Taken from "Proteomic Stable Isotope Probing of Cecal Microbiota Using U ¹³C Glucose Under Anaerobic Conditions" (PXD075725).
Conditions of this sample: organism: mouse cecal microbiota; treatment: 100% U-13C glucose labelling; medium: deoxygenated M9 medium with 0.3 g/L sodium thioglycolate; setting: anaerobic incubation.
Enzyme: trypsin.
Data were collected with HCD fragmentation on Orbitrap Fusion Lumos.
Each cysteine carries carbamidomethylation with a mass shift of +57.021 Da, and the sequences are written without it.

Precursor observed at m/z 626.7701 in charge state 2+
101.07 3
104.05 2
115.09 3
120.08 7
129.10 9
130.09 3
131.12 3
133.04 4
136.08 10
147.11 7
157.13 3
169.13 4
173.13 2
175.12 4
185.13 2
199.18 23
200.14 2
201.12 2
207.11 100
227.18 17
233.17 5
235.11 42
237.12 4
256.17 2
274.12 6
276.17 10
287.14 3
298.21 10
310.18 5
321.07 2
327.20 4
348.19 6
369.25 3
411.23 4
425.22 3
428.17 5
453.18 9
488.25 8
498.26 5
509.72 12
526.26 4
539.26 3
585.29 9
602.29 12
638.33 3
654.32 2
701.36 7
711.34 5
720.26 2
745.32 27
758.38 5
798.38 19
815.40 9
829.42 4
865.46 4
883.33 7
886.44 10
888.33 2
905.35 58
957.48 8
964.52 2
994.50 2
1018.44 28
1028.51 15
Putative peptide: SFICCSSTYK, 99%
Modified residues: only the fixed ones | Chemical formula: C53H81N13O18S2 | Calculated monoisotopic mass: 1251.5264 Da | Precursor mass error: -0.6 ppm | Intensity explained: 59% | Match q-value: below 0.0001 | Observed mass: 1251.526 Da | Order not shown by the fragments: S1-F2
Peak annotations:
m/z 207.11: a(2)+
m/z 905.35: y(7)+
m/z 235.11: b(2)+
m/z 1018.44: y(8)+
m/z 745.32: y(6)+
m/z 509.72: y(8)++
m/z 136.08: imm Y
m/z 453.18: y(7)++
m/z 129.10: y(1)-H2O+
m/z 585.29: y(5)+
m/z 120.08: imm F
m/z 147.11: y(1)+
m/z 348.19: b(3)+
m/z 274.12: internal IC
m/z 498.26: y(4)+
m/z 310.18: y(2)+
m/z 411.23: y(3)+
m/z 133.04: imm C(cam)
m/z 130.09: y(1)-NH3+
m/z 888.33: y(7)-NH3+
m/z 321.07: internal CC